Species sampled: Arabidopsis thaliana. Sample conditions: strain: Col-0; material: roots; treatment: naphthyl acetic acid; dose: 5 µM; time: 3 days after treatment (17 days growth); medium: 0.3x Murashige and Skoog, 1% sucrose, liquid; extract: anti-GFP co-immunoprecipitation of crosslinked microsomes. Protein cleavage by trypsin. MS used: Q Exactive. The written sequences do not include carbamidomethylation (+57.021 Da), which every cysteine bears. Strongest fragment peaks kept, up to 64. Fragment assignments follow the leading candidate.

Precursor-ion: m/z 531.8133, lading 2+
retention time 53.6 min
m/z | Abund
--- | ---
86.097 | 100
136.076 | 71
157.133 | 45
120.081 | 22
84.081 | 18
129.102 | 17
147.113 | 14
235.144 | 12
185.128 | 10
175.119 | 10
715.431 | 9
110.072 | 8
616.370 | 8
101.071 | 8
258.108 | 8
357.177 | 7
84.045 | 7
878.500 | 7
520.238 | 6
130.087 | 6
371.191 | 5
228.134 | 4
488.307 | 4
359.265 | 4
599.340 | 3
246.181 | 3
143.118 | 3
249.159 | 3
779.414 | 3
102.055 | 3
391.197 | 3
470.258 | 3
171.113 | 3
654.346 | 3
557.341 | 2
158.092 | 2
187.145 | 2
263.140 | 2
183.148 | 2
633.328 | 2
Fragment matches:
  147.11 y_1 +K
  246.18 y_2 +V
  359.27 y_3 +L
  488.31 y_4 +E
  616.37 y_5 +Q
  715.43 y_6 +V
  878.50 y_7 +Y
  185.13 b_2 +AL
  129.10 y_1-18
  130.09 y_1-17
  599.34 y_5-17
  157.13 a_2
  228.13 VQ internal
  235.14 YV-28 internal
  258.11 QE internal
  263.14 YV internal
  357.18 VQE internal
  371.19 QEL internal
  391.20 YVQ internal
  470.26 VQEL internal
  520.24 YVQE internal
  84.05 immonium E-18
  84.08 immonium K-17
  86.10 immonium L/I
  101.07 immonium Q
  102.06 immonium E
  136.08 immonium Y
Call: ALYVQELVK
Certainty: 0.99
Molecular formula: C50H83N11O14
Monoisotopic mass: 1061.6121 Da
Precursor error: -0.0 ppm
Intensity explained: 86%
Backbone bonds with an ion: 7 of 8
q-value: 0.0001